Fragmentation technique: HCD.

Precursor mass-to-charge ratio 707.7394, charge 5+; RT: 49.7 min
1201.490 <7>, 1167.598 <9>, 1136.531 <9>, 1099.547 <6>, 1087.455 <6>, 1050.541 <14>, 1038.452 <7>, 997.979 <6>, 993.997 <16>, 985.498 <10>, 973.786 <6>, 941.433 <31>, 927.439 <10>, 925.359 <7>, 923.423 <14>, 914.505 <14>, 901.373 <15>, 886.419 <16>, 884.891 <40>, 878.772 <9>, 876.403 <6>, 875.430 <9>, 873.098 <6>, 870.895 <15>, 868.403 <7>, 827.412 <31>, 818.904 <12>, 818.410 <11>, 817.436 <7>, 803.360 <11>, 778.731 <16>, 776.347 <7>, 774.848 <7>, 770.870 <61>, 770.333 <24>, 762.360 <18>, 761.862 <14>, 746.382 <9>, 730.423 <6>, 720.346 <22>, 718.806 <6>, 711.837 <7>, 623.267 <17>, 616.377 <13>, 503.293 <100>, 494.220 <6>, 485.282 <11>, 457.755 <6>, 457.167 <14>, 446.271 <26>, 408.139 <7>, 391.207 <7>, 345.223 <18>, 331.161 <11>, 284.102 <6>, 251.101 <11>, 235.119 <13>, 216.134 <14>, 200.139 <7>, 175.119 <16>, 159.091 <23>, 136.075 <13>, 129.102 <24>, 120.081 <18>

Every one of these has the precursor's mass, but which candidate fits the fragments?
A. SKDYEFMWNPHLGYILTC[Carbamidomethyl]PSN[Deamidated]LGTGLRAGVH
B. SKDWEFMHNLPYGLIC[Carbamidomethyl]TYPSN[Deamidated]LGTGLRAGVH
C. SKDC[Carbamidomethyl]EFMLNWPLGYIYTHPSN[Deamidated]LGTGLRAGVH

A, SKDYEFMWNPHLGYILTC[Carbamidomethyl]PSN[Deamidated]LGTGLRAGVH. Matched b and y ions by option: 22 for A, 5 for B and 2 for C.

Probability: 90%
Peak labels: imm. F (120.08), imm. Y (136.08), imm. W (159.09), b2 (216.13), internal PH (235.12), b3 (331.16), internal DYE (408.14), b4 (494.22), b5 (623.27), y14-17^2 (711.84), y14^2 (720.35), y21^3 (746.38), y15-18^2 (761.86), y15-17^2 (762.36), b6 (770.33), y15^2 (770.87), b12^2 (774.85), y22^3 (778.73), b13^2 (803.36), y16-18^2 (818.41), y16-17^2 (818.90), y16^2 (827.41), y24^3 (878.77), b14^2 (884.89), b7 (901.37), b15^2 (941.43), y19-17^2 (985.50), y19^2 (994.00), b16^2 (997.98), y20^2 (1050.54), b8 (1087.46), y22^2 (1167.60), b9 (1201.49)